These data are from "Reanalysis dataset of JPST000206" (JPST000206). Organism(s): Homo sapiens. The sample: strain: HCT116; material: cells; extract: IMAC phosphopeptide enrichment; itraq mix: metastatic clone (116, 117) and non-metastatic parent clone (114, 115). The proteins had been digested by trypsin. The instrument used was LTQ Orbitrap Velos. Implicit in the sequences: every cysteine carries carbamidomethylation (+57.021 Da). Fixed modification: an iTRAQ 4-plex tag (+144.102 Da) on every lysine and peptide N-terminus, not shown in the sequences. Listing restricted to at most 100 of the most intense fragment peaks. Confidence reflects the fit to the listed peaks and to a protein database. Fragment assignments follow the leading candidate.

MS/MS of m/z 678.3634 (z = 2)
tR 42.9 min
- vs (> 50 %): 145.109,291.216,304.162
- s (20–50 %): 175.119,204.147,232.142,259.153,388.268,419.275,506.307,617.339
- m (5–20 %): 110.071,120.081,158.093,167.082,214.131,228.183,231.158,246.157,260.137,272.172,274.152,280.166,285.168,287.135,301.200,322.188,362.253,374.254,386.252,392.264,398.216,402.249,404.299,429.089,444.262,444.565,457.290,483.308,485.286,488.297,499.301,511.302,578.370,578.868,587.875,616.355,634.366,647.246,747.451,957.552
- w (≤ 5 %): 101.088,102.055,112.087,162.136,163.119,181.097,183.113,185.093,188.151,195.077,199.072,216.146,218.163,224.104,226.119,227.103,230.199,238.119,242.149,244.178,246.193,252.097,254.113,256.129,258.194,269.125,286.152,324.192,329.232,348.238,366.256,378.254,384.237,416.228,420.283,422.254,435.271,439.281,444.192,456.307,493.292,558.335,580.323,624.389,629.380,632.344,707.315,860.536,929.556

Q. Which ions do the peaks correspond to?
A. 145.11 = cleaved tag, 204.15 = a1, 232.14 = b1, 291.22 = y1, 301.20 = a2, 362.25 = y2, 398.22 = b3-H3PO4, 402.25 = y3-NH3, 419.28 = y3, 422.25 = y7-NH3++, 488.30 = y4-H2O, 506.31 = y4, 511.30 = b4-H3PO4, 616.36 = y5-H2O, 617.34 = y5-NH3, 624.39 = b5-H3PO4, 629.38 = prec-H3PO4++, 634.37 = y5, 747.45 = y6, 860.54 = y7, 929.56 = y8-H3PO4

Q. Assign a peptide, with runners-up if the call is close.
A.
- SPS[+79.9663]LLQSGAK | 98%

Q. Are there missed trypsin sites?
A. No missed sites.